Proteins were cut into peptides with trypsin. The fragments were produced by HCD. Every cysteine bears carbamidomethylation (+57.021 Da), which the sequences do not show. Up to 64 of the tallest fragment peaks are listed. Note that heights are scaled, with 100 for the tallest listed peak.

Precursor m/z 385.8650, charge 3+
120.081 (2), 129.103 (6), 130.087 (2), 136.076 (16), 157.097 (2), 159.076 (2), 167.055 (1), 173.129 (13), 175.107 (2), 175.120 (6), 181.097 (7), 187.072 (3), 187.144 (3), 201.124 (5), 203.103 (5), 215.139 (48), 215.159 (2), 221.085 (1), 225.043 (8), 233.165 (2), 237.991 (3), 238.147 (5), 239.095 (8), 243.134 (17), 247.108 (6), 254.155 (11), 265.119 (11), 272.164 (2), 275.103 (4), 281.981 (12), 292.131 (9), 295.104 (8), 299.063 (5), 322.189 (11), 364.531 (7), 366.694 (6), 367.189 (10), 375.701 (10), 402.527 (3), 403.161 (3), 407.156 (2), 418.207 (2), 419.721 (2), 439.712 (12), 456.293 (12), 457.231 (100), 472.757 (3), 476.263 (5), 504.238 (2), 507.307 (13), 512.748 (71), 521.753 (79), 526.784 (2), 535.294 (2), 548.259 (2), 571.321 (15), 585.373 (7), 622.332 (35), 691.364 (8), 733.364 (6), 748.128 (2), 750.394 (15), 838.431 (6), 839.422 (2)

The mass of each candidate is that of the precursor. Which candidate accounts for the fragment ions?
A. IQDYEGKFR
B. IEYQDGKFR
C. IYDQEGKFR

IEYQDGKFR (B). Matched b and y fragment ions: 5 for A, 10 for B and 5 for C.

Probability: 0.99
Fragment matches: 457.231 = y7++; 521.753 = y8++; 512.748 = y8-H2O++; 215.139 = a2+; 622.332 = y5+; 243.134 = b2+; 136.076 = imm(Y); 750.394 = y6+; 507.307 = y4+; 322.189 = y2+; 254.155 = y4++; 367.189 = y6-NH3++; 375.701 = y6++; 292.131 = int(YQ); 175.120 = y1+; 733.364 = y6-NH3+; 366.694 = y6-H2O++; 120.081 = imm(F); 407.156 = int(YQD)